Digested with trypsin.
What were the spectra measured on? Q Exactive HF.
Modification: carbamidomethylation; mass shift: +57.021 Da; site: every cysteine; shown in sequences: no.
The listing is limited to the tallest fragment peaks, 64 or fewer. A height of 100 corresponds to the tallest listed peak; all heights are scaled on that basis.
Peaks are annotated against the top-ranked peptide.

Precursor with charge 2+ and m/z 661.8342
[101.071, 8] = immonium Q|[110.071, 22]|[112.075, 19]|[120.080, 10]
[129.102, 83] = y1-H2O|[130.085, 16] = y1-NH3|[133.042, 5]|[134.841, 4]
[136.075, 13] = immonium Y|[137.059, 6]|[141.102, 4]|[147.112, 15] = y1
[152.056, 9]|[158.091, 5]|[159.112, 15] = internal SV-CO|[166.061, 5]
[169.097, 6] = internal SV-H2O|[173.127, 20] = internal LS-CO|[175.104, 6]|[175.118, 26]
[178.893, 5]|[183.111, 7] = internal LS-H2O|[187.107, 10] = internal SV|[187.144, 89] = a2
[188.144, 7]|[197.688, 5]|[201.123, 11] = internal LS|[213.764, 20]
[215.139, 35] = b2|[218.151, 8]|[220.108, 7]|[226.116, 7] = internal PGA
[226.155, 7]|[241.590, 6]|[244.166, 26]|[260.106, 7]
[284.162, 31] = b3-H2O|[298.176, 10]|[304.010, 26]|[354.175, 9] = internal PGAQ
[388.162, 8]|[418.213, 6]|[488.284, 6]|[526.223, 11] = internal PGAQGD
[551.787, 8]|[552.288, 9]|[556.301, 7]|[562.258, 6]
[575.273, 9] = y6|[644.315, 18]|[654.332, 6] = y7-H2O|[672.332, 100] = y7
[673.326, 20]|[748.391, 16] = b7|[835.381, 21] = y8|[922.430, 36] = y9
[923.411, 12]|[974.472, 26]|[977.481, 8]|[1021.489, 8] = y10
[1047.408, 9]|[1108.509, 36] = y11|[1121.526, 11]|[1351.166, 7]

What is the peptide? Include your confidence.
* TLSVSYPGAQGDK (prob. 99%)